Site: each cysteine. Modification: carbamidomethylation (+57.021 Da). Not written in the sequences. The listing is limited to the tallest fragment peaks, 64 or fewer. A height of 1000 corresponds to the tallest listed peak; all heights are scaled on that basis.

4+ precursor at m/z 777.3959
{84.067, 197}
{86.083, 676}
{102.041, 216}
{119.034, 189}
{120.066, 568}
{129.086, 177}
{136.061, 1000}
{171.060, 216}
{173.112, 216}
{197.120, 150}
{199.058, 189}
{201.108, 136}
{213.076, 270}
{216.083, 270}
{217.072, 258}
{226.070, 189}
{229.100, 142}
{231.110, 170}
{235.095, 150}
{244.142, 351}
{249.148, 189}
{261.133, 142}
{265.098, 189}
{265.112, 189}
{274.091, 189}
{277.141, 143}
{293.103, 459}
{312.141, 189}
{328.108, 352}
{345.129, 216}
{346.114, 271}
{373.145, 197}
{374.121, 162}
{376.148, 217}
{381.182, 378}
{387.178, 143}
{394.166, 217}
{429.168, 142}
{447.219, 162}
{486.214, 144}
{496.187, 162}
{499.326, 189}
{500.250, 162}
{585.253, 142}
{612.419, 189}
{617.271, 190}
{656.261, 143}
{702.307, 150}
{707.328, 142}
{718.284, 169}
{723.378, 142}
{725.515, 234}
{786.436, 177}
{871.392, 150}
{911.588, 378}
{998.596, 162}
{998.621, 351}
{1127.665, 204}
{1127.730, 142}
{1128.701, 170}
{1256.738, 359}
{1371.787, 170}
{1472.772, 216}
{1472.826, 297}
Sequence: YLTNEFGGFIYETVTDEESGELIRVPK (60%) or something else (40%)
Measured neutral mass: 3105.554 Da
Ion assignments:
{84.067, 197} (n/a)
{86.083, 676} (n/a)
{102.041, 216} (n/a)
{119.034, 189} (n/a)
{120.066, 568} (n/a)
{129.086, 177} (n/a)
{136.061, 1000} (n/a)
{171.060, 216} (n/a)
{173.112, 216} (n/a)
{197.120, 150} (n/a)
{199.058, 189} (n/a)
{201.108, 136} (n/a)
{213.076, 270} (n/a)
{216.083, 270} (n/a)
{217.072, 258} (n/a)
{226.070, 189} (n/a)
{229.100, 142} (n/a)
{231.110, 170} (n/a)
{235.095, 150} (n/a)
{244.142, 351} (n/a)
{249.148, 189} (n/a)
{261.133, 142} (n/a)
{265.098, 189} (n/a)
{265.112, 189} (n/a)
{274.091, 189} (n/a)
{277.141, 143} (n/a)
{293.103, 459} (n/a)
{312.141, 189} (n/a)
{328.108, 352} (n/a)
{345.129, 216} (n/a)
{346.114, 271} (n/a)
{373.145, 197} (n/a)
{374.121, 162} (n/a)
{376.148, 217} (n/a)
{381.182, 378} (n/a)
{387.178, 143} (n/a)
{394.166, 217} (n/a)
{429.168, 142} (n/a)
{447.219, 162} (n/a)
{486.214, 144} (n/a)
{496.187, 162} (n/a)
{499.326, 189} (y4)
{500.250, 162} (n/a)
{585.253, 142} (n/a)
{612.419, 189} (y5)
{617.271, 190} (n/a)
{656.261, 143} (n/a)
{702.307, 150} (n/a)
{707.328, 142} (n/a)
{718.284, 169} (n/a)
{723.378, 142} (n/a)
{725.515, 234} (y6)
{786.436, 177} (n/a)
{871.392, 150} (n/a)
{911.588, 378} (n/a)
{998.596, 162} (y9)
{998.621, 351} (n/a)
{1127.665, 204} (n/a)
{1127.730, 142} (n/a)
{1128.701, 170} (n/a)
{1256.738, 359} (n/a)
{1371.787, 170} (n/a)
{1472.772, 216} (y13)
{1472.826, 297} (n/a)

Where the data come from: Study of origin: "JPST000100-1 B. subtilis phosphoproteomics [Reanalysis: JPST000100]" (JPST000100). Origin (species): Bacillus subtilis. Conditions of this sample: extract: phosphopeptide enrichment. Enzyme: trypsin. The peptides were measured on TripleTOF 5600.